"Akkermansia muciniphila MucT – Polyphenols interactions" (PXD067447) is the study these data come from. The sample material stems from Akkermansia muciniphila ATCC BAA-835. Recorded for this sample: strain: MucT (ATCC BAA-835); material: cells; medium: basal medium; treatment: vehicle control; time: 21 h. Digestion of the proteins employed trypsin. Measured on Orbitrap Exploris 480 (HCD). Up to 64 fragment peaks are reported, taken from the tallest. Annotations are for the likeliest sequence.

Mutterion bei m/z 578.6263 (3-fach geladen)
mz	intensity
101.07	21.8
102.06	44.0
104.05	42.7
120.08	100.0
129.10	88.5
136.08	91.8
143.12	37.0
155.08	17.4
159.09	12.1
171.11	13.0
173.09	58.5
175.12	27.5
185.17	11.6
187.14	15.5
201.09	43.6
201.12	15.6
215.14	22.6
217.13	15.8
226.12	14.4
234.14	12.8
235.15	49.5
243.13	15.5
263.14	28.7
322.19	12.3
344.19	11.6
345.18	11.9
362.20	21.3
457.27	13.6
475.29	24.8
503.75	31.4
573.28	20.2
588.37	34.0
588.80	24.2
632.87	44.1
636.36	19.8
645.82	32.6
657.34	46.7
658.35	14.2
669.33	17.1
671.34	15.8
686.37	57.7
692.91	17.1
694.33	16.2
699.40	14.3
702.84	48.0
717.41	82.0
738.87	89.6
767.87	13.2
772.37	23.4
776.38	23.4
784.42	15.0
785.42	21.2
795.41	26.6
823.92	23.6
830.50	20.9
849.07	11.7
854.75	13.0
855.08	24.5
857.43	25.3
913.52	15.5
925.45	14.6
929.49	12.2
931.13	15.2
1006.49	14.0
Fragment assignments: y1 (175.12), y2 (322.19), y4 (636.36), y10++ (657.34), y11++ (738.87), y12++ (795.41), y13++ (823.92), y3-NH3++ (217.13), immonium E (102.06), immonium M (104.05), immonium F (120.08), immonium Y (136.08), immonium W (159.09)
Peptide: SGLYGREFGMWKFR
ID confidence: firm
PTMs: none
Chemical formula: C81H116N22O19S
Calculated monoisotopic mass: 1732.8508 Da
Precursor mass error: +3.6 ppm
Intensity explained: 30%
Cleavages seen: 7 of 13
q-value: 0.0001
From protein: Exopolysaccharide biosynthesis polyprenyl glycosylphosphotransferase (Amuc_0968, B2UQR5)
Location: 302-315
Organism: Akkermansia muciniphila
Order not fixed by the main ion series: G5-M10, W11-K12